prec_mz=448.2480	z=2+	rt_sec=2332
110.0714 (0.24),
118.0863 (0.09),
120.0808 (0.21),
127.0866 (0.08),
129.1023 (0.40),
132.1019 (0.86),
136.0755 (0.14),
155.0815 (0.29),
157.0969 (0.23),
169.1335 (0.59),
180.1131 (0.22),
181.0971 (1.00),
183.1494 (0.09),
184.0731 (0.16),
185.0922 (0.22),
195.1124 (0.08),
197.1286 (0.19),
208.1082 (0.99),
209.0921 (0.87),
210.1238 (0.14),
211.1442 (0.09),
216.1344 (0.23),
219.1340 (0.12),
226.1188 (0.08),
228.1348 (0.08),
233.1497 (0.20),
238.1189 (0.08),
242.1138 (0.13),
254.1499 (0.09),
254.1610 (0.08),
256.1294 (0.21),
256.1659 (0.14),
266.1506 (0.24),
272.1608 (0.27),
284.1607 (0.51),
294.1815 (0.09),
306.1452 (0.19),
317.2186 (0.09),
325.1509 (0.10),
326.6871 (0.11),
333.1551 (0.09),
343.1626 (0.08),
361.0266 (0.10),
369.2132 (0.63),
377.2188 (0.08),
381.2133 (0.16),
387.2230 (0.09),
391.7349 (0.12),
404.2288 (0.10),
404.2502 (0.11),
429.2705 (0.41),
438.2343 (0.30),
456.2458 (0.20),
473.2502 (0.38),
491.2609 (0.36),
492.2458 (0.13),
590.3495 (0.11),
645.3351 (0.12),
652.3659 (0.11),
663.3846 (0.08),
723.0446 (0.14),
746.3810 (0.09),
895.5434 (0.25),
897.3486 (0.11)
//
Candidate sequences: {"(-17.03)-QPPSVSKGL": 0.80, "SPGTIPQPV": 0.05, "anything else": 0.15}
More than one peptide fits the precursor and some of the fragments.
Measured neutral mass: 894.481 Da
Explained peaks for the leading candidate: 132.1019: y_1, 181.0971: a_2, 209.0921: b_2, 266.1506: internal-PSV-18, 284.1607: internal-PSV, 306.1452: b_3, 317.2186: y_3, 381.2133: internal-PPSV, 387.2230: y_4-17, 404.2502: y_4, 492.2458: b_5, 590.3495: y_6, 746.3810: b_8-18

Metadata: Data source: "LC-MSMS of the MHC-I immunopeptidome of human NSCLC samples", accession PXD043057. Sample: Homo sapiens. Measurement was carried out with no protease digestion. Mass spectrometer: orbitrap.